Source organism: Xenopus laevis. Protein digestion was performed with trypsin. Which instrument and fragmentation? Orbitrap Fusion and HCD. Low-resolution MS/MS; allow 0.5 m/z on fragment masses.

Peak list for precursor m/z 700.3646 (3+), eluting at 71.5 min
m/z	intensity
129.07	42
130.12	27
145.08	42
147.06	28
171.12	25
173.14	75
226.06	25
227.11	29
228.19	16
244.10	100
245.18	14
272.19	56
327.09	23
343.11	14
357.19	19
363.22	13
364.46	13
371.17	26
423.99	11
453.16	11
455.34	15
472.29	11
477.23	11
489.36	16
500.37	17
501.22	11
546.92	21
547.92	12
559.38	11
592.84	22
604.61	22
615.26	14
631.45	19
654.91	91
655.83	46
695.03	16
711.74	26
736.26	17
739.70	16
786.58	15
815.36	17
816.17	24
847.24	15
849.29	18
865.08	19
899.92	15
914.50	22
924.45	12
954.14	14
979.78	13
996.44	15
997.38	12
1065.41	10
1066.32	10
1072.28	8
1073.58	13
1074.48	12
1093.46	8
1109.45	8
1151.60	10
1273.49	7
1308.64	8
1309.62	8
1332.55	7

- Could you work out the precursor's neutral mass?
  Take the m/z, subtract 1.00728, multiply what remains by 3, and you get 2098.072 Da.

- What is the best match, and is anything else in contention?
  TAVVVGC(triox)ITDDVRIHDIPK
Assignment confidence: 90%
Runners-up: none in contention

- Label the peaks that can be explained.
  y1	147.06
y2	244.10
y3	357.19
y4	472.29
y8^2+	489.36
y9^2+	546.92
y11	1308.64
y11^2+	654.91
y14^2+	815.36
y15^2+	865.08
y16^2+	914.50
b2	173.14
b3	272.19
b4	371.17
y1-H2O	129.07
y2-H2O	226.06
y2-NH3	227.11
a2	145.08
y11 M+1	1309.62